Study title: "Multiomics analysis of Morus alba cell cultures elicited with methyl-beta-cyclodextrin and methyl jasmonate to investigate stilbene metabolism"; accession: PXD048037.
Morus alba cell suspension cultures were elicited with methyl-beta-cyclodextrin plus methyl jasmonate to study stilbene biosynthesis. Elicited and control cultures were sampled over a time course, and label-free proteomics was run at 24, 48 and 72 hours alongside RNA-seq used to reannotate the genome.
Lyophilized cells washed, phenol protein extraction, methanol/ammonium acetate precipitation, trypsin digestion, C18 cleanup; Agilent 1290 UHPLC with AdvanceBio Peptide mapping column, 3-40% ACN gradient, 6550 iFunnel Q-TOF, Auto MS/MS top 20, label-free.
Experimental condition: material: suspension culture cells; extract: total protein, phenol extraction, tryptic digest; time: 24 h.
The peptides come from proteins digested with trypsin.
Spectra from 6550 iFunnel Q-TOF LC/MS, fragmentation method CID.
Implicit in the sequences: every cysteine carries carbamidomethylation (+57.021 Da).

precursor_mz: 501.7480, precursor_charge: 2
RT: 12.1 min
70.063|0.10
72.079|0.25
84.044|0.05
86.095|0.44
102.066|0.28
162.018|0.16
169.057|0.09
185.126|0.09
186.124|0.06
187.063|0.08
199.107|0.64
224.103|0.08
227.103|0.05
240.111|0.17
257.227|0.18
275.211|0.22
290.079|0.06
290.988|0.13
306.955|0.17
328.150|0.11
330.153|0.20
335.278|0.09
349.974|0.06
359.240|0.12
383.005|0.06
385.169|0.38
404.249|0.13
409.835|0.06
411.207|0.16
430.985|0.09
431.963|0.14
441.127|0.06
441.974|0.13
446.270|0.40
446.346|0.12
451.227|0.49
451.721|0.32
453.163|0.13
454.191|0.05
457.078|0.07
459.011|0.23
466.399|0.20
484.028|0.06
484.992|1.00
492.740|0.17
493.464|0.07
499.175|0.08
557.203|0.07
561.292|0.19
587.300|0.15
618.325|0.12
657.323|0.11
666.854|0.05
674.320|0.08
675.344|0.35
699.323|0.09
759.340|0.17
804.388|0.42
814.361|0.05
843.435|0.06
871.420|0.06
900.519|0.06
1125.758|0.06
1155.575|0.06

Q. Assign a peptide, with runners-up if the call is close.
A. TPEGGDSALR (confidence 99%)

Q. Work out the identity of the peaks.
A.
- Imm-P, 70.063
- Imm-E-H2O, 84.044
- Imm-L/I, 86.095
- b2, 199.107
- b3, 328.150
- y3, 359.240
- b4, 385.169
- y4, 446.270
- y9^2, 451.227
- p-H2O^2, 492.740
- y5, 561.292
- y6, 618.325
- y7-H2O, 657.323
- y7, 675.344
- y8, 804.388

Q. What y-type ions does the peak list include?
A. y3, y4, y5, y6, y7, y8 and y9.